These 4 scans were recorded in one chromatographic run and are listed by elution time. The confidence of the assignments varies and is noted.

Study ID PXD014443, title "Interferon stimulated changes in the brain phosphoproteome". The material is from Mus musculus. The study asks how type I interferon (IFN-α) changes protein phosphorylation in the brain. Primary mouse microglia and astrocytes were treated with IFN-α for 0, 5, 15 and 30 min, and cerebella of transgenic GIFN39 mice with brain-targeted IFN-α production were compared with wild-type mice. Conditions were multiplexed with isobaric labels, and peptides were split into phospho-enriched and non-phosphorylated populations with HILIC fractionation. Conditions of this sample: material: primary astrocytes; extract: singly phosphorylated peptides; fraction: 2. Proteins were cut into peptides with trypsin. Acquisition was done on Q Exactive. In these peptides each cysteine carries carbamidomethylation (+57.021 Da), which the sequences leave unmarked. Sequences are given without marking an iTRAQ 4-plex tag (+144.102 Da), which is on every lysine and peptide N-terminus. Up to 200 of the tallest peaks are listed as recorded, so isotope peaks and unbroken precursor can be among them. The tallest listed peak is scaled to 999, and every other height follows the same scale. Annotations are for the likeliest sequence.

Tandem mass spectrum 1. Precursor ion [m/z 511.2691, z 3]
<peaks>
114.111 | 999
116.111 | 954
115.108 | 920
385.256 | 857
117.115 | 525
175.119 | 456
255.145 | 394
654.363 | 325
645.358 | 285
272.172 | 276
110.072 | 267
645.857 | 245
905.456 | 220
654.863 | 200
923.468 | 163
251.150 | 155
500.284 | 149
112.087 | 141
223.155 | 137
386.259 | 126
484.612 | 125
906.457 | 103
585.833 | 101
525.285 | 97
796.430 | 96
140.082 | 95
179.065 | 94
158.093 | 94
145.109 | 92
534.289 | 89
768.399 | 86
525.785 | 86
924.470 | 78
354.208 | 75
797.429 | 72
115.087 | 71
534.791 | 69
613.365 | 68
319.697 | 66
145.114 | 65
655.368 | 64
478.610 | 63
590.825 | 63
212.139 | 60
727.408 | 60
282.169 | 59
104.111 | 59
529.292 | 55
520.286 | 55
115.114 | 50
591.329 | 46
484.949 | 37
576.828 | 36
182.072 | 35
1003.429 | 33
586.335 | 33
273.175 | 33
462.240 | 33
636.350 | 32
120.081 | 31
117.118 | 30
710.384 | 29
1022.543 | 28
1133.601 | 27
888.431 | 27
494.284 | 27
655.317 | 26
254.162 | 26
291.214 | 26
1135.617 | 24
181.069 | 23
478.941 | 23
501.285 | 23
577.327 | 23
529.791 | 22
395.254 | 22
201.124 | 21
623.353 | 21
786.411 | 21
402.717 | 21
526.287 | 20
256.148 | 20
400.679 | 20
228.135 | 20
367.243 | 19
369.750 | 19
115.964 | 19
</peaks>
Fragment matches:
* 175.119 = y1 +R
* 272.172 = y2 +P
* 385.256 = y3 +I
* 500.284 = y4 +D
* 613.365 = y5 +I
* 727.408 = y6 +N
* 282.169 = b1 +H
* 395.254 = b2 +L
* 319.697 = b4 2+ +SR
* 158.093 = y1-NH3
* 254.162 = y2-H2O
* 255.145 = y2-NH3
* 367.243 = y3-H2O
* 710.384 = y6-NH3
* 796.430 = y7-H3PO4
* 520.286 = y9-H3PO4 2+
* 576.828 = y10-H3PO4 2+
* 354.208 = b5-H3PO4 2+
* 525.285 = b8-H3PO4 2+
* 478.610 = precursor-H3PO4 3+
* 201.124 = internal-LS
* 228.135 = internal-NI
* 110.072 = Imm-H
* 112.087 = Imm-R-NH3
* 145.109 = cleaved tag
* 114.111 = tag reporter
* 115.108 = tag reporter
* 115.114 = tag reporter
* 116.111 = tag reporter
* 117.115 = tag reporter
* 117.118 = tag reporter
* 256.148 = y2-NH3 isotope
* 273.175 = y2 isotope
* 386.259 = y3 isotope
* 478.941 = precursor-H3PO4 3+ isotope
* 501.285 = y4 isotope
* 525.785 = b8-H3PO4 2+ isotope
* 526.287 = b8-H3PO4 2+ 2nd isotope
* 577.327 = y10-H3PO4 2+ isotope
* 797.429 = y7-H3PO4 isotope
Peptide candidates:
1. HLSRS(+79.97)NIDIPR, probability 95%
Order not shown by the fragments: S3-R4

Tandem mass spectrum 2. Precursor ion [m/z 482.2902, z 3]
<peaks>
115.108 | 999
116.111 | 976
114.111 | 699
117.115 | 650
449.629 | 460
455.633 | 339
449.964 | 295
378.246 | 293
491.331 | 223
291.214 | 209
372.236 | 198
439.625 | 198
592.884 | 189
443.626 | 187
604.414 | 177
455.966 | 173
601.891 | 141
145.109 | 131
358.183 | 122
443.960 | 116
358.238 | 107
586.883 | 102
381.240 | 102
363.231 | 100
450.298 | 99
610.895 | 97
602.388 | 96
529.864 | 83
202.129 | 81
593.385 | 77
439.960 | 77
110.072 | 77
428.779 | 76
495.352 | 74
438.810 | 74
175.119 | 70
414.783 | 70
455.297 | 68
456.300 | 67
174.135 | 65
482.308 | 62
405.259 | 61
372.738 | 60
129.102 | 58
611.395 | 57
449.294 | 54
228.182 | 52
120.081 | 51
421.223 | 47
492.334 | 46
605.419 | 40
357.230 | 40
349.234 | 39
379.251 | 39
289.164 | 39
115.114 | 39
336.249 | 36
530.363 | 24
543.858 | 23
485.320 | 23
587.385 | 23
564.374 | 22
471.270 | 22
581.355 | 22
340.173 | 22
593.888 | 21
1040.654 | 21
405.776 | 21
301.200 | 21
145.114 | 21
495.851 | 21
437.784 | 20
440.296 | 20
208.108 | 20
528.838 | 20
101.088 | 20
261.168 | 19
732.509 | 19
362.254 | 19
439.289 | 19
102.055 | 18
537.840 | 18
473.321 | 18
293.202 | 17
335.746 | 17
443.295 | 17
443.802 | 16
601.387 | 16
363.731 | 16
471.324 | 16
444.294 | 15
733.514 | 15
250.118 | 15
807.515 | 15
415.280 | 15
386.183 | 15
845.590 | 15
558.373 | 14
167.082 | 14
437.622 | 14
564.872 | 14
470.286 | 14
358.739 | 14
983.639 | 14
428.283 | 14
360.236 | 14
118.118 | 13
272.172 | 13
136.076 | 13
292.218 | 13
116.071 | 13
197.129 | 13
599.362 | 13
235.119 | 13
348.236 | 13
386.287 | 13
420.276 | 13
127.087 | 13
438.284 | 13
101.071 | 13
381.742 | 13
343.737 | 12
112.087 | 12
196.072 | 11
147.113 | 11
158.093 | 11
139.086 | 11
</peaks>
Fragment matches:
* 291.214 = y1 +K
* 378.246 = y2 +S
* 491.331 = y3 +L
* 604.414 = y4 +I
* 438.810 = y5 2+ +K
* 495.352 = y6 2+ +L
* 202.129 = b1 +G
* 289.164 = b2 +S
* 421.223 = b5 2+ +S(+79.97)LK
* 360.236 = y2-H2O
* 473.321 = y3-H2O
* 529.864 = y7-H3PO4 2+
* 358.183 = b3-H3PO4
* 471.270 = b4-H3PO4
* 372.236 = b5-H3PO4 2+
* 428.779 = b6-H3PO4 2+
* 485.320 = b7-H3PO4 2+
* 528.838 = b8-H3PO4 2+
* 174.135 = a1
* 261.168 = a2
* 449.629 = precursor-H3PO4 3+
* 386.287 = internal-LK
* 145.109 = cleaved tag
* 114.111 = tag reporter
* 115.108 = tag reporter
* 115.114 = tag reporter
* 116.111 = tag reporter
* 117.115 = tag reporter
* 118.118 = tag reporter isotope
* 292.218 = y1 isotope
* 372.738 = b5-H3PO4 2+ isotope
* 379.251 = y2 isotope
* 449.964 = precursor-H3PO4 3+ isotope
* 450.298 = precursor-H3PO4 3+ 2nd isotope
* 492.334 = y3 isotope
* 495.851 = y6 2+ isotope
* 530.363 = y7-H3PO4 2+ isotope
* 605.419 = y4 isotope
Peptide candidates:
1. GSS(+79.97)LKILSK, probability 98%
Order not shown by the fragments: none

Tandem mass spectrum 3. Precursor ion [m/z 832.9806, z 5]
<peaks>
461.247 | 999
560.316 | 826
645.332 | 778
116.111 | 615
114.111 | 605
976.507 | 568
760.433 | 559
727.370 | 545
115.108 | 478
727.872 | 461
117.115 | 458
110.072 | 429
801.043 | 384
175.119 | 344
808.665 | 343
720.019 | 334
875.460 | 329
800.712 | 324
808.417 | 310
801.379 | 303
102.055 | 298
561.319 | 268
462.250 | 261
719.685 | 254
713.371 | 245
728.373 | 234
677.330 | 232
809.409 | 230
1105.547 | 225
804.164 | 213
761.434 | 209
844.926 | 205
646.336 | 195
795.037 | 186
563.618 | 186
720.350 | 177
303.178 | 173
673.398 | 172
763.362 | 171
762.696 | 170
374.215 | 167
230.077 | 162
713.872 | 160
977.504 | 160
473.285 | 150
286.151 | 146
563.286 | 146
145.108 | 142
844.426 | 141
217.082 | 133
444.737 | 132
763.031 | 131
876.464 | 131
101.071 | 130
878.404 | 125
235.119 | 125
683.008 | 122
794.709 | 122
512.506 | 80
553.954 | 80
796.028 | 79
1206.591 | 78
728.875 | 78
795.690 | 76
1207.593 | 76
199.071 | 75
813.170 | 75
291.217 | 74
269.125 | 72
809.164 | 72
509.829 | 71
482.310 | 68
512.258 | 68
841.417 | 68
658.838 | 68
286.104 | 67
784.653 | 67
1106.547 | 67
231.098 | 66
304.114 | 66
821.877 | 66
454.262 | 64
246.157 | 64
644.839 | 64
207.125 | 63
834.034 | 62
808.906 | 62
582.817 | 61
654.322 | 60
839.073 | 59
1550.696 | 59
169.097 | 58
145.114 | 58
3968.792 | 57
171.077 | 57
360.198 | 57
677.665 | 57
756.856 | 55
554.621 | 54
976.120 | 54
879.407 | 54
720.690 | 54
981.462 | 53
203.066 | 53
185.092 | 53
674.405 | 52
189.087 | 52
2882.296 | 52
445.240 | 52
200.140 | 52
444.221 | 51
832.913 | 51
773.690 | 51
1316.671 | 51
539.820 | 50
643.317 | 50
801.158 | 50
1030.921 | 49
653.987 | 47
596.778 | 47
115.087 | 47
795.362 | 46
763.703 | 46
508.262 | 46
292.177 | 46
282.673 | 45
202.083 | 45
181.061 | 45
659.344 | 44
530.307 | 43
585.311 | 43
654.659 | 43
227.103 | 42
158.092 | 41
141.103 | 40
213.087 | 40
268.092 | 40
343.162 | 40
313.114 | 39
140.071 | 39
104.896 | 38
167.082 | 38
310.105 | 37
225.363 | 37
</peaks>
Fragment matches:
* 175.119 = y1 +R
* 374.215 = y3 +AQ
* 461.247 = y4 +S
* 560.316 = y5 +V
* 673.398 = y6 +L
* 760.433 = y7 +S
* 875.460 = y8 +D
* 976.507 = y9 +T
* 1105.547 = y10 +E
* 1206.591 = y11 +T
* 1550.696 = y14 +DND
* 246.157 = b1 +T
* 303.178 = b2 +G
* 360.198 = b3 +G
* 473.285 = b4 +I
* 530.307 = b5 +G
* 645.332 = b6 +D
* 444.737 = b8 2+ +SR
* 585.311 = b11 2+ +PPS
* 1316.671 = b12 +F
* 658.838 = b12 2+
* 727.370 = b13 2+ +H
* 844.426 = b15 2+ +PH
* 563.286 = b15 3+
* 653.987 = b19 3+
* 795.362 = b22 3+ +S(+79.97)QE
* 158.092 = y1-NH3
* 286.151 = y2-NH3
* 444.221 = y4-NH3
* 167.082 = internal-PS-H2O
* 185.092 = internal-PS
* 189.087 = internal-DT-CO
* 199.071 = internal-DT-H2O
* 202.083 = internal-SGG
* 203.066 = internal-DS
* 207.125 = internal-HP-CO
* 213.087 = internal-TE-H2O
* 217.082 = internal-DT
* 230.077 = internal-DN
* 231.098 = internal-TE
* 235.119 = internal-HP
* 286.104 = internal-TDS-H2O
* 304.114 = internal-TDS
* 343.162 = internal-NLD
* 101.071 = Imm-Q
* 102.055 = Imm-E
* 110.072 = Imm-H
* 145.108 = cleaved tag
* 114.111 = tag reporter
* 115.108 = tag reporter
* 116.111 = tag reporter
* 117.115 = tag reporter
* 445.240 = b8 2+ isotope
* 462.250 = y4 isotope
* 561.319 = y5 isotope
* 563.618 = b15 3+ isotope
* 646.336 = b6 isotope
* 654.322 = b19 3+ isotope
* 654.659 = b19 3+ 2nd isotope
* 659.344 = b12 2+ isotope
* 674.405 = y6 isotope
* 727.872 = b13 2+ isotope
* 728.373 = b13 2+ 2nd isotope
* 728.875 = b13 2+ 3rd isotope
* 761.434 = y7 isotope
* 795.690 = b22 3+ isotope
* 796.028 = b22 3+ 2nd isotope
* 844.926 = b15 2+ isotope
* 876.464 = y8 isotope
* 977.504 = y9 isotope
* 1106.547 = y10 isotope
* 1207.593 = y11 isotope
Peptide candidates:
1. TGGIGDSRPPSFHPHASGGS(+79.97)QENLDNDTETDSLVSAQR, probability 50%
2. TGGIGDSRPPSFHPHAS(+79.97)GGSQENLDNDTETDSLVSAQR, probability 50%
Positional isomers that this scan does not fully resolve.

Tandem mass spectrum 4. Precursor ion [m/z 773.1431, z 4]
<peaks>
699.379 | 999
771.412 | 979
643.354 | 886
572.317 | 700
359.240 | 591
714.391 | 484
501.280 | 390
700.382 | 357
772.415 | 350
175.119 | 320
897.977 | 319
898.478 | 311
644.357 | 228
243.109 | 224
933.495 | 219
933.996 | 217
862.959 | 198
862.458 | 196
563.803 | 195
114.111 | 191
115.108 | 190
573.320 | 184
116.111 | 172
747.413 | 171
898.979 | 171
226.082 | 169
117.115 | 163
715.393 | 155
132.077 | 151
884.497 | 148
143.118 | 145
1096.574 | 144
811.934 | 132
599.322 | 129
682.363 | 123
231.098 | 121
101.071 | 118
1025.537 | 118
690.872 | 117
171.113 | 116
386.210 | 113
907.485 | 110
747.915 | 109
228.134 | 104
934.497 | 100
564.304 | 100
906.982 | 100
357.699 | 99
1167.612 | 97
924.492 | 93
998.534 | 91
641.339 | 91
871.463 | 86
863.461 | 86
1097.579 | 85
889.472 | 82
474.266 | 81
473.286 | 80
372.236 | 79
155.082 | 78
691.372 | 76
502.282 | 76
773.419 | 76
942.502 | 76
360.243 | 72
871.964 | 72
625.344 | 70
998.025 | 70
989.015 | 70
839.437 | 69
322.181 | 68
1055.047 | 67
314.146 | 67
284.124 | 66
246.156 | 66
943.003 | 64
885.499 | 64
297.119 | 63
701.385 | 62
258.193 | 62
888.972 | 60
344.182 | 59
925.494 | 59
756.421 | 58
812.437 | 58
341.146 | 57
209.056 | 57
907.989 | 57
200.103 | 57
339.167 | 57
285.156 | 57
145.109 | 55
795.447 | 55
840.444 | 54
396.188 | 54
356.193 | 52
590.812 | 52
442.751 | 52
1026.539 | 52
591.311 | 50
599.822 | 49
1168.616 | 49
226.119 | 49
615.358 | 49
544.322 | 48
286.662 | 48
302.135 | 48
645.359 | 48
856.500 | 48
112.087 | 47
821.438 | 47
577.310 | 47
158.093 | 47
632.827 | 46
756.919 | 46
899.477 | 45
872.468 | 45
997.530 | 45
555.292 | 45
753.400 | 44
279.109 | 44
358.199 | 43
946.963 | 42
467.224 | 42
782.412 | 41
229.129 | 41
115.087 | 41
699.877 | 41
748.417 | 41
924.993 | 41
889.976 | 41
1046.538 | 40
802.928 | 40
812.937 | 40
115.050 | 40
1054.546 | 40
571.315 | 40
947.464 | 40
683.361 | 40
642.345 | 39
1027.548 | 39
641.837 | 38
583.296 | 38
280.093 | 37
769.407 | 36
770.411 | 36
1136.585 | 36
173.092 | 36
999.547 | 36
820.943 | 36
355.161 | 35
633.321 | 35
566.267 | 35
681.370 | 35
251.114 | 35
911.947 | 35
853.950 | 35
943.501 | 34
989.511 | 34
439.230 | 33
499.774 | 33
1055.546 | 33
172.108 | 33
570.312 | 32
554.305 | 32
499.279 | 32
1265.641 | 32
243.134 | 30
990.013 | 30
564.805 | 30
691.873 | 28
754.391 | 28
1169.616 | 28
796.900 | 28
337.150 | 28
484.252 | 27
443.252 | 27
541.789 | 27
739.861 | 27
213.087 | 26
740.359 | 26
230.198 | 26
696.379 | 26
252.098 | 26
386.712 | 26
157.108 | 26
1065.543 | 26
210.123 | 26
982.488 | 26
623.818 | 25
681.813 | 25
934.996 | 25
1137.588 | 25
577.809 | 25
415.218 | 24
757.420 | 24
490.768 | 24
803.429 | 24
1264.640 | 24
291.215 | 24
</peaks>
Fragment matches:
* 175.119 = y1 +R
* 246.156 = y2 +A
* 359.240 = y3 +L
* 474.266 = y4 +D
* 699.379 = y6 +PQ
* 739.861 = y13 2+
* 946.963 = y17 2+
* 982.488 = y18 2+ +A
* 258.193 = b1 +L
* 372.236 = b2 +N
* 501.280 = b3 +E
* 572.317 = b4 +A
* 643.354 = b5 +A
* 714.391 = b6 +A
* 771.412 = b7 +G
* 884.497 = b8 +L
* 157.108 = y1-H2O
* 158.093 = y1-NH3
* 229.129 = y2-NH3
* 681.370 = y6-H2O
* 782.412 = y7-H3PO4
* 839.437 = y8-H3PO4
* 541.789 = y10-H3PO4 2+
* 577.310 = y11-H3PO4 2+
* 641.339 = y12-H3PO4 2+
* 681.813 = y12-NH3 2+
* 690.872 = y13-H3PO4 2+
* 747.413 = y14-H3PO4 2+
* 811.934 = y15-H3PO4 2+
* 862.458 = y16-H3PO4 2+
* 897.977 = y17-H3PO4 2+
* 933.495 = y18-H3PO4 2+
* 997.530 = y19-H3PO4 2+
* 1054.546 = y20-H3PO4 2+
* 484.252 = b3-NH3
* 554.305 = b4-H2O
* 555.292 = b4-NH3
* 625.344 = b5-H2O
* 696.379 = b6-H2O
* 753.400 = b7-H2O
* 754.391 = b7-NH3
* 1096.574 = b21-H2O 2+
* 230.198 = a1
* 473.286 = a3
* 544.322 = a4
* 615.358 = a5
* 856.500 = a8
* 143.118 = internal-GL-CO
* 155.082 = internal-AT-H2O
* 171.113 = internal-GL
* 172.108 = internal-QA-CO
* 173.092 = internal-AT
* 200.103 = internal-QA
* 213.087 = internal-TE-H2O
* 226.119 = internal-PQ
* 228.134 = internal-LN
* 231.098 = internal-TE
* 243.109 = internal-NQ
* 243.134 = internal-EL
* 284.124 = internal-ATE-H2O
* 285.156 = internal-GLN
* 302.135 = internal-ATE
* 314.146 = internal-NQA
* 341.146 = internal-PQD
* 344.182 = internal-TEL
* 356.193 = internal-LNQ
* 415.218 = internal-ATEL
* 443.252 = internal-TELV
* 101.071 = Imm-Q
* 112.087 = Imm-R-NH3
* 145.109 = cleaved tag
* 114.111 = tag reporter
* 115.108 = tag reporter
* 116.111 = tag reporter
* 117.115 = tag reporter
* 360.243 = y3 isotope
* 502.282 = b3 isotope
* 573.320 = b4 isotope
* 577.809 = y11-H3PO4 2+ isotope
* 641.837 = y12-H3PO4 2+ isotope
* 644.357 = b5 isotope
* 645.359 = b5 2nd isotope
* 691.372 = y13-H3PO4 2+ isotope
* 691.873 = y13-H3PO4 2+ 2nd isotope
* 700.382 = y6 isotope
* 701.385 = y6 2nd isotope
* 715.393 = b6 isotope
* 740.359 = y13 2+ isotope
* 747.915 = y14-H3PO4 2+ isotope
* 748.417 = y14-H3PO4 2+ 2nd isotope
* 772.415 = b7 isotope
* 773.419 = b7 2nd isotope
* 812.437 = y15-H3PO4 2+ isotope
* 812.937 = y15-H3PO4 2+ 2nd isotope
* 840.444 = y8-H3PO4 isotope
* 862.959 = y16-H3PO4 2+ isotope
* 863.461 = y16-H3PO4 2+ 2nd isotope
* 885.499 = b8 isotope
* 898.478 = y17-H3PO4 2+ isotope
* 898.979 = y17-H3PO4 2+ 2nd isotope
* 899.477 = y17-H3PO4 2+ 3rd isotope
* 933.996 = y18-H3PO4 2+ isotope
* 934.497 = y18-H3PO4 2+ 2nd isotope
* 934.996 = y18-H3PO4 2+ 3rd isotope
* 947.464 = y17 2+ isotope
* 998.025 = y19-H3PO4 2+ isotope
* 998.534 = y19-H3PO4 2+ 2nd isotope
* 1055.047 = y20-H3PO4 2+ isotope
* 1055.546 = y20-H3PO4 2+ 2nd isotope
Peptide candidates:
1. LNEAAAGLNQAATELVQASRGT(+79.97)PQDLAR, probability 95%
Order not shown by the fragments: N9-Q10, A12-L15, V16-T22, P23-Q24